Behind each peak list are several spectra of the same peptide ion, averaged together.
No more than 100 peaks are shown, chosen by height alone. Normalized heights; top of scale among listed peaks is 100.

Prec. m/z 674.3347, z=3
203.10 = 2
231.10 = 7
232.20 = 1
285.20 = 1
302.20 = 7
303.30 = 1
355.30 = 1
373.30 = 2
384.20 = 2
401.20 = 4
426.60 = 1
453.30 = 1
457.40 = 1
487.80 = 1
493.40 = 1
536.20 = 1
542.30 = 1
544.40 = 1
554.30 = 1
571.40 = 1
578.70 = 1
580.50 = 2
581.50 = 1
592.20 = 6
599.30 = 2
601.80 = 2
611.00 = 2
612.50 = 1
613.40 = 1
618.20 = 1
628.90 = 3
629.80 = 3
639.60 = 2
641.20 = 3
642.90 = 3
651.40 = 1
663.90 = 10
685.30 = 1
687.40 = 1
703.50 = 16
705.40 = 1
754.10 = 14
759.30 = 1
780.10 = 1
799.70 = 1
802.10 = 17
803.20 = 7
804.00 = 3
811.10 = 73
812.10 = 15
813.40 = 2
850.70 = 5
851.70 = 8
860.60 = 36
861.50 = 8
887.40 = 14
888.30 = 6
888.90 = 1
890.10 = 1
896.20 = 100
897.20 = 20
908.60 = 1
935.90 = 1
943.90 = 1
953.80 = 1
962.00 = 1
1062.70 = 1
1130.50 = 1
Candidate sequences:
  TEAVNTSNAAISSSSSNRPK | 0.90
Elemental formula: C80H137N27O34
Calculated monoisotopic mass: 2019.9821 Da
Bond coverage: 4 of 19
Taxon: Schizosaccharomyces pombe
Matched peaks: 203.10 a2 | 231.10 b2 | 302.20 b3 | 401.20 b4 | 599.30 b6-NH3 | 703.50 y14 2+ or b7 | 754.10 y15 2+ | 802.10 y16-H2O 2+ | 811.10 y16 2+ | 860.60 y17 2+ | 887.40 y18-NH3 2+ or y18-H2O 2+ | 896.20 y18 2+

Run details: The sample is from Schizosaccharomyces pombe. Peptides were fragmented with CID. Low-resolution MS/MS; allow 0.5 m/z on fragment masses.